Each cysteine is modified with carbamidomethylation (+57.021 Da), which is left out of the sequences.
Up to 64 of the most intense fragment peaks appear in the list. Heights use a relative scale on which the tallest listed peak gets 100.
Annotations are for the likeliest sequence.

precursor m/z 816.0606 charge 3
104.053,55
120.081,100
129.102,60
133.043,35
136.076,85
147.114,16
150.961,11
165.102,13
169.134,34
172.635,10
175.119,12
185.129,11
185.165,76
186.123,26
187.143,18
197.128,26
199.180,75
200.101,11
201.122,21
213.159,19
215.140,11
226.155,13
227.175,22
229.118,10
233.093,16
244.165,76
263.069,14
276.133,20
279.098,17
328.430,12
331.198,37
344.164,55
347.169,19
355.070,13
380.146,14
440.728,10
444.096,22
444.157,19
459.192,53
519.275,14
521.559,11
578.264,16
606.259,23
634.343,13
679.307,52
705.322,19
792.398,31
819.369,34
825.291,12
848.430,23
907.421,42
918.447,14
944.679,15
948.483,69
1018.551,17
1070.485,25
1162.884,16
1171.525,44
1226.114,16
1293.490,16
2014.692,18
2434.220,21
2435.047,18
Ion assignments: 120.081 is immonium F | 136.076 is immonium Y | 244.165 is y2 | 199.180 is a2 | 129.102 is y1-H2O | 104.053 is immonium M | 679.307 is y6 | 1171.525 is y10 | 907.421 is y8 | 331.198 is y3 | 133.043 is immonium C(cam) | 792.398 is y7 | 1070.485 is y9 | 227.175 is b2 | 147.114 is y1 | 380.146 is internal-TYD | 519.275 is y5 | 226.155 is y2-H2O
Likeliest peptide: LLPVMDFVNVM[Oxidation]TYDLCTSSPK
Match probability: 65%
Not ruled out: LLPVM[Oxidation]DFVNVMTYDLCTSSPK [35%]
The site of the modification is ambiguous.

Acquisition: The sample: material: cell pellet. The digest was prepared with trypsin. These spectra were measured on Q Exactive.